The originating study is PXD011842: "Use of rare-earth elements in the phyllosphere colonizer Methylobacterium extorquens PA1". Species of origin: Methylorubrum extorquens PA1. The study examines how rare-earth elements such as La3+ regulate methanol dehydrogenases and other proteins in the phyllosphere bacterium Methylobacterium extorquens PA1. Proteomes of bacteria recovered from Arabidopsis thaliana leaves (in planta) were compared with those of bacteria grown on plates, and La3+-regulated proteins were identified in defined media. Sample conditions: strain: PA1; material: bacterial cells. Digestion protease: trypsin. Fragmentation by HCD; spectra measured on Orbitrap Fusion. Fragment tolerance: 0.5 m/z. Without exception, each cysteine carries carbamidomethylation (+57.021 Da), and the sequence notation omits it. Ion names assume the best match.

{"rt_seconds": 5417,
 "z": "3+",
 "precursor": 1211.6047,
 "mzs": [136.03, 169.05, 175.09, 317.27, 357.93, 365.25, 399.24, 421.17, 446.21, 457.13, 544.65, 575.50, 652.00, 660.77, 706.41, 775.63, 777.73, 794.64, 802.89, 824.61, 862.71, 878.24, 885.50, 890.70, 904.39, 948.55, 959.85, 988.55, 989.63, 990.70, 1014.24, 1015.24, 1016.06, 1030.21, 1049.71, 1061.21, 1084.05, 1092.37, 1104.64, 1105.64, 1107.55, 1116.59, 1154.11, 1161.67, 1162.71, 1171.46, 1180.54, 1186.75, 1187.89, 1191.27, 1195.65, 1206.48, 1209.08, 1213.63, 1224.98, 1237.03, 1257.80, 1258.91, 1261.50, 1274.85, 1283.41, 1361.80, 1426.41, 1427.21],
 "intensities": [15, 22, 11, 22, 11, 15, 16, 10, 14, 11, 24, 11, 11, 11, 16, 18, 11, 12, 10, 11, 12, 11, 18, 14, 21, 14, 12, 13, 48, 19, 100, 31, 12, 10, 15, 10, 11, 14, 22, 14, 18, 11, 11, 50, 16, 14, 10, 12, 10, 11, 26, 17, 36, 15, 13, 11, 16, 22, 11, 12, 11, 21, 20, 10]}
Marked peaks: 317.27 is y3+, 575.50 is y5+, 706.41 is y6+, 989.63 is y9+, 1104.64 is y10+, 1161.67 is y11+, 1274.85 is y12+, 1361.80 is y13+, 775.63 is b7+, 1186.75 is b12+, 1257.80 is b13+, 1180.54 is b24++, 1237.03 is b25++, 1171.46 is b24-H2O++, 990.70 is y9+ isotope, 1105.64 is y10+ isotope, 1162.71 is y11+ isotope, 1187.89 is b12+ isotope
Proposed sequence: TGRPAYELAGVAAPAPVTTAYTLSLGDPDAMEEAAR (0.90)
PTMs: none | Elemental formula: C158H250N42O54S | Calculated monoisotopic mass: 3631.7828 Da | Matched intensity: 31% | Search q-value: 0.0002 | Taxon: Methylorubrum extorquens | Neutral mass: 3631.792 Da | Stretches of unproven order: T1-E7, L8-A12, P14-L23, P28-A30, A34-R36